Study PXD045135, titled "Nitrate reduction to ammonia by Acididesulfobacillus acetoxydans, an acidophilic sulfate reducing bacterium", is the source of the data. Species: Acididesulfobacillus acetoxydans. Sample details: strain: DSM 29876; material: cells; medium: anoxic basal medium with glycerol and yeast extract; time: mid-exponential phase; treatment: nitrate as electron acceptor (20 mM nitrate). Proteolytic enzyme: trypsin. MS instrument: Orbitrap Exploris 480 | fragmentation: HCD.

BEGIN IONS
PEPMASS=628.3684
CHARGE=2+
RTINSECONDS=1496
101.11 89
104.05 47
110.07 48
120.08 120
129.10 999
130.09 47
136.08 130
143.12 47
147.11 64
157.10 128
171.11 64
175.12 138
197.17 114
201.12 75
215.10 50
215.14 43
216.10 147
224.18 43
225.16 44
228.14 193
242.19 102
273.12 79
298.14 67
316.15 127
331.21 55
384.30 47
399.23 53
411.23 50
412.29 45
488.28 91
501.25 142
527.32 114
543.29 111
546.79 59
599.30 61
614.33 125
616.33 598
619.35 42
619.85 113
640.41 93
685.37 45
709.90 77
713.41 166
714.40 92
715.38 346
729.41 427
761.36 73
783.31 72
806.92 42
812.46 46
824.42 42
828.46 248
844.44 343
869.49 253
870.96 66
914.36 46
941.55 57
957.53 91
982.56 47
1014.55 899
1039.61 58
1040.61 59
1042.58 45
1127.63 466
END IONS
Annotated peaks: 1014.55 = y9, 616.33 = y5, 1127.63 = y10, 729.41 = y6, 844.44 = y7, 175.12 = y1, 527.32 = b5, 619.85 = precursor-NH3++, 242.19 = b2, 640.41 = b6, 957.53 = y8, 101.11 = a1, 171.11 = internal LG, 599.30 = y5-NH3, 399.23 = internal LGLD, 104.05 = imm(M), 143.12 = internal LG-CO, 384.30 = a4, 412.29 = b4, 225.16 = b2-NH3, 224.18 = b2-H2O
Peptide call: KLGLDIPMNVR (99%)
PTMs: none; Molecular formula: C55H98N16O15S; Monoisotopic mass: 1254.7118 Da; Precursor mass error: +8.3 ppm; Organism: Acididesulfobacillus acetoxydans; Residues whose order the peaks leave open: P7-V10
Another precursor seems to contribute: NTGIGVGLPDVGR, 2+, precursor 627.85. Ions: 216.10 = b2, 273.12 = b3, 331.21 = y3, 543.29 = y5, 869.49 = y9